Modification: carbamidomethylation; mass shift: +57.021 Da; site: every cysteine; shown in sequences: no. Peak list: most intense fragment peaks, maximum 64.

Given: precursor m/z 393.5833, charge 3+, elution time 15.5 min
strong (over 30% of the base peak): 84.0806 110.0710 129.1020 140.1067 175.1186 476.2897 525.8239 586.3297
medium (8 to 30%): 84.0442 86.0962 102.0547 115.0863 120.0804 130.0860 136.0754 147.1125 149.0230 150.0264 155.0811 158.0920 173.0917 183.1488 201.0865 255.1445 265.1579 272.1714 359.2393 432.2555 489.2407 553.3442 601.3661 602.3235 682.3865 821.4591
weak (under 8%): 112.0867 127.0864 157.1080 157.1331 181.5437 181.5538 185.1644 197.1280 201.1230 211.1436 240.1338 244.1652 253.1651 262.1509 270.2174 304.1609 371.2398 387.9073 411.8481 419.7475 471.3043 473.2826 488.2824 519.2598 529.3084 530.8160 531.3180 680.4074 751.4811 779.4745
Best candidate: KVIREPK[Propionyl]PR
Reliability: favoured, 80%
Measured neutral mass: 1177.728 Da
Explained peaks: {"imm E-18": 84.0442, "imm K-17": 84.0806, "imm L/I": 86.0962, "imm E": 102.0547, "imm R-17": 112.0867, "y1-18": 157.1080, "y1-17": 158.0920, "y1": 175.1186, "b2-17": 211.1436, "y2-17": 255.1445, "y2": 272.1714, "prec-17(3+)": 387.9073, "y6(2+)": 419.7475, "y7(2+)": 476.2897, "y8(2+)": 525.8239, "y4": 553.3442, "y5": 682.3865, "y6-17": 821.4591}

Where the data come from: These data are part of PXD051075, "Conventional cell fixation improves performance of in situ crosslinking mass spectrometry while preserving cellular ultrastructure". The study's record names Escherichia coli and Homo sapiens. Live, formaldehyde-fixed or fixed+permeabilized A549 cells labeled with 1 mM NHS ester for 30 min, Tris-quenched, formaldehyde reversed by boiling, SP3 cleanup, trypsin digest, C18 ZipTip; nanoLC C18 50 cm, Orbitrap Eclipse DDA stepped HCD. Recorded for this sample: strain: A549; material: cells; treatment: 4% formaldehyde fixation; dose: 1 mM labeling reagent; time: 30 min labeling; medium: Ham's F-12K with 10% FBS. The enzyme used for digestion was trypsin. Fragmentation was carried out by HCD, with Orbitrap Eclipse as the instrument.